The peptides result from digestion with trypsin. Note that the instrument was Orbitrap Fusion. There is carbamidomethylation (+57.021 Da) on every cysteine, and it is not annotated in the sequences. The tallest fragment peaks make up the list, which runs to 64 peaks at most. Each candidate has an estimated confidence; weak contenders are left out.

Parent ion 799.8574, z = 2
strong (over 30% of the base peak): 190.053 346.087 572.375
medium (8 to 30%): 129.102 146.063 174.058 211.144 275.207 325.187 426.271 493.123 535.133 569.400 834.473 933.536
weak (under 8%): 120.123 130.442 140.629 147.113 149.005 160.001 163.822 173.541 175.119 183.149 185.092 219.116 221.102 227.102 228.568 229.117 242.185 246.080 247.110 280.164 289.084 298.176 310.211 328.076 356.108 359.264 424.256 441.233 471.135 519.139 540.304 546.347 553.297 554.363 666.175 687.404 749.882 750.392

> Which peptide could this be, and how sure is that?
[Acetyl]-MDDDM[Oxidation]VFDPSLKK, probability 95%

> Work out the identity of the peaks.
mz,ion
129.10,y1-H2O
146.06,a1
147.11,y1
174.06,b1
275.21,y2
280.16,internal PSL-H2O
289.08,b2
298.18,internal PSL
346.09,internal DDD
426.27,internal PSLK
493.12,internal DDDM[Oxidation]
519.14,b4
554.36,y5-H2O
572.38,y5
666.18,b5
687.40,y6
834.47,y7
933.54,y8

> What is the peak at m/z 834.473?
The annotation at m/z 834.473 is y7, which stands for the last 7 residues (FDPSLKK), charge 1+.

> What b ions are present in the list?
b1, b2, b4 and b5.